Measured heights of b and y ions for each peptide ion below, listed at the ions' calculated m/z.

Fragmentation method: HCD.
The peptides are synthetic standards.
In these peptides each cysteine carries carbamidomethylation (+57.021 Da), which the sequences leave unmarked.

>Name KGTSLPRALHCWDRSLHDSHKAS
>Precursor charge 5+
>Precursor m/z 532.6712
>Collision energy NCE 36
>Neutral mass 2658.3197
# mz,I(rel),assignment
828.421,7,b21^3
799.860,12,y13^2
791.726,18,y20^3
785.722,18,b20^3
725.020,13,y18^3
719.845,7,y12^2
711.025,6,b18^3
644.300,16,y6
626.997,9,b16^3
626.805,9,y11^2
589.302,10,b15^3
579.262,8,y14^3
569.292,5,y10^2
560.291,4,b14^3
531.314,14,b10^2
529.273,100,y5
508.258,42,b13^3
491.241,5,y9^2
462.785,14,b9^2
442.241,17,y4
418.206,13,y11^3
391.183,5,y7^2
354.545,6,b10^3
322.654,9,y6^2
305.182,36,y3
287.171,5,b3
265.140,15,y5^2
261.124,2,y7^3
221.624,6,y4^2
186.124,10,b2
177.087,34,y2
106.050,80,y1

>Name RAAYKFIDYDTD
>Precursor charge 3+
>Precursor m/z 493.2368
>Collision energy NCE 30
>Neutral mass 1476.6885
# mz,I(rel),assignment
850.493,6,b7
737.409,11,b6
622.309,52,b10^2
590.341,18,b5
564.795,13,b9^2
483.264,39,b8^2
462.246,22,b4
425.750,12,b7^2
369.208,10,b6^2
299.183,5,b3
235.092,20,y2
134.045,100,y1

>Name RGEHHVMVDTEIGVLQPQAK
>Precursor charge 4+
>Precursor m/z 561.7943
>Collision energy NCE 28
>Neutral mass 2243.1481
# mz,I(rel),assignment
840.494,28,y8
780.883,17,b14^2
731.349,92,b13^2
716.359,13,b6
702.838,18,b12^2
684.404,41,y6
676.342,7,b18^3
646.296,100,b11^2
617.290,5,b5
581.775,17,b10^2
571.320,20,y5
531.251,17,b9^2
473.737,9,b8^2
443.261,62,y4
424.203,5,b7^2
358.683,5,b6^2
342.706,5,y6^2
218.150,5,y2
147.113,10,y1

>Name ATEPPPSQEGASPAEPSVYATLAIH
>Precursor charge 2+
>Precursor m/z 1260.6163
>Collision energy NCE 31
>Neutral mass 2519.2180
# mz,I(rel),assignment
1712.849,5,y17
1583.806,7,y16
1526.785,1,y15
1455.748,10,y14
1449.649,3,b15
1368.716,24,y13
1271.663,2,y12
1200.626,4,y11
1152.517,8,b12
1110.053,100,y22^2
1071.583,27,y10
1065.485,5,b11
1061.526,25,y21^2
1013.000,3,y20^2
994.448,2,b10
937.426,6,b9
887.499,2,y8
808.384,6,b8
788.430,8,y7
680.325,2,b7
625.367,7,y6
554.330,7,y5
496.240,5,b5
453.282,8,y4
399.187,3,b4
340.198,16,y3
269.161,21,y2
173.092,3,b2
156.077,46,y1

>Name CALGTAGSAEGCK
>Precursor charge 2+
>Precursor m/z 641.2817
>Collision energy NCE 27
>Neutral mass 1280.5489
# mz,I(rel),assignment
1121.526,4,y12
1050.488,62,y11
937.404,100,y10
880.383,26,y9
779.335,36,y8
708.298,38,y7
651.277,7,y6
574.265,2,b6
564.245,5,y5
525.748,7,y11^2
503.228,4,b5
493.208,5,y4
402.181,8,b4
364.165,12,y3
345.159,52,b3
307.143,2,y2
232.075,67,b2
147.113,4,y1

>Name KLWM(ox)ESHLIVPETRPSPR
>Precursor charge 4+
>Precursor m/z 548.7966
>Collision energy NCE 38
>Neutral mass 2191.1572
# mz,I(rel),assignment
1151.653,2,y10
1041.519,2,b8
1038.569,4,y9
939.501,14,y8
928.435,8,b7
882.957,5,y15^2
842.448,1,y7
809.439,20,y14^2
791.376,8,b6
744.918,21,y13^2
713.405,3,y6
704.344,4,b5
701.402,19,y12^2
688.695,6,y17^3
651.000,10,y16^3
632.872,84,y11^2
627.339,2,b10^2
588.974,10,y15^3
577.805,5,b9^2
576.330,100,y10^2
575.301,2,b4
539.962,2,y14^3
521.263,11,b8^2
519.788,44,y9^2
496.948,3,y13^3
470.254,62,y8^2
467.937,9,y12^3
464.721,14,b7^2
456.257,21,y4
421.728,1,y7^2
357.206,78,y6^2
346.861,1,y9^3
272.172,8,y2
242.186,4,b2
228.632,2,y4^2
175.119,13,y1

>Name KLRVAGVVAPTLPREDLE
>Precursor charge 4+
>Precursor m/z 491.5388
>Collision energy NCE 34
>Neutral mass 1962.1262
# mz,I(rel),assignment
972.500,3,y8
894.588,26,b9
871.452,5,y7
852.002,9,b16^2
823.551,18,b8
758.368,76,y6
724.483,19,b7
625.414,3,b6
546.848,15,b11^2
496.324,11,b10^2
447.798,54,b9^2
436.230,4,y7^2
412.279,32,b8^2
398.287,23,b3
379.688,10,y6^2
362.745,16,b7^2
261.145,9,y2
242.186,3,b2
148.060,100,y1

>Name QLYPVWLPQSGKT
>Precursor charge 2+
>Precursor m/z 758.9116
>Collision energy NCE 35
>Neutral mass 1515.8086
# mz,I(rel),assignment
1275.673,2,y11
1112.610,11,y10
1015.557,2,y9
916.489,9,y8
900.498,1,b7
787.414,1,b6
730.409,15,y7
638.340,1,y11^2
617.325,100,y6
556.809,1,y10^2
520.273,4,y5
502.266,3,b4
405.213,29,b3
392.214,19,y4
309.166,1,y6^2
305.182,3,y3
248.160,4,y2
242.150,41,b2
120.066,1,y1

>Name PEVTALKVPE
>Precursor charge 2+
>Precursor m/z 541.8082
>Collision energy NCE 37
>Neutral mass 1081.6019
# mz,I(rel),assignment
856.514,1,y8
838.503,3,b8
757.445,1,y7
739.435,2,b7
656.398,1,y6
611.340,7,b6
585.361,1,y5
498.256,13,b5
472.277,1,y4
468.282,1,b9^2
427.219,5,b4
419.755,1,b8^2
344.182,5,y3
326.171,20,b3
245.113,100,y2
227.103,55,b2
148.060,2,y1

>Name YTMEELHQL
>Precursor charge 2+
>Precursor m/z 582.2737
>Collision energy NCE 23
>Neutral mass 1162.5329
# mz,I(rel),assignment
1000.477,27,y8
904.387,4,b7
899.429,100,y7
768.389,33,y6
767.328,3,b6
654.244,2,b5
639.346,17,y5
525.201,7,b4
516.726,7,b8^2
510.303,9,y4
500.742,6,y8^2
450.218,17,y7^2
397.219,13,y3
265.118,52,b2
260.160,2,y2
132.102,2,y1

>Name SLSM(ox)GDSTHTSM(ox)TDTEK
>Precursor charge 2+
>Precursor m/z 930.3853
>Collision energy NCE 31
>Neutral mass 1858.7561
# mz,I(rel),assignment
1713.658,6,b16
1659.647,8,y15
1483.568,21,b14
1425.580,39,y13
1368.558,15,y12
1368.541,15,b13
1267.493,6,b12
1253.531,35,y11
1166.499,18,y10
1065.452,53,y9
1033.426,23,b10
932.378,26,b9
928.393,51,y8
886.869,7,y16^2
830.327,100,y15^2
827.345,50,y7
786.811,26,y14^2
742.287,7,b14^2
740.313,13,y6
713.294,26,y13^2
607.239,19,b6
593.278,32,y5
492.230,28,y4
377.203,81,y3
288.155,26,b3
276.155,23,y2
201.123,35,b2
147.113,38,y1

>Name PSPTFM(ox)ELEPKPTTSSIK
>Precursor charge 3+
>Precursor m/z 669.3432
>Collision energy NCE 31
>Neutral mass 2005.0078
# mz,I(rel),assignment
1329.726,9,y12
1200.683,4,y11
1087.599,15,y10
1048.466,4,b9
958.557,69,y9
954.985,25,y17^2
911.469,86,y16^2
862.942,29,y15^2
861.504,4,y8
830.400,3,b15^2
812.419,39,y14^2
806.339,11,b7
738.884,19,y13^2
733.409,100,y7
665.367,4,y12^2
636.356,8,y6
600.845,4,y11^2
535.309,12,y5
530.261,3,b5
479.782,25,y9^2
383.193,3,b4
367.208,10,y7^2
347.229,4,y3
260.197,9,y2
185.092,60,b2
147.113,27,y1

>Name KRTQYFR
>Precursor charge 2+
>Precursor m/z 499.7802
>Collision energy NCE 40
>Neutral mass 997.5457
# mz,I(rel),assignment
824.441,5,b6
714.357,17,y5
677.373,5,b5
613.309,5,y4
514.310,4,b4
485.251,4,y3
435.733,8,y6^2
386.251,5,b3
322.187,7,y2
285.203,5,b2
175.119,100,y1

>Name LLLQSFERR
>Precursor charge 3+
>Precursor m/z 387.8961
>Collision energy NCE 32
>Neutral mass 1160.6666
# mz,I(rel),assignment
935.506,1,y7
822.422,3,y6
694.363,8,y5
607.331,2,y4
524.799,47,y8^2
468.257,100,y7^2
460.263,3,y3
411.714,23,y6^2
347.685,8,y5^2
331.220,13,y2
304.169,2,y4^2
230.635,1,y3^2
227.175,11,b2
175.119,29,y1
166.114,6,y2^2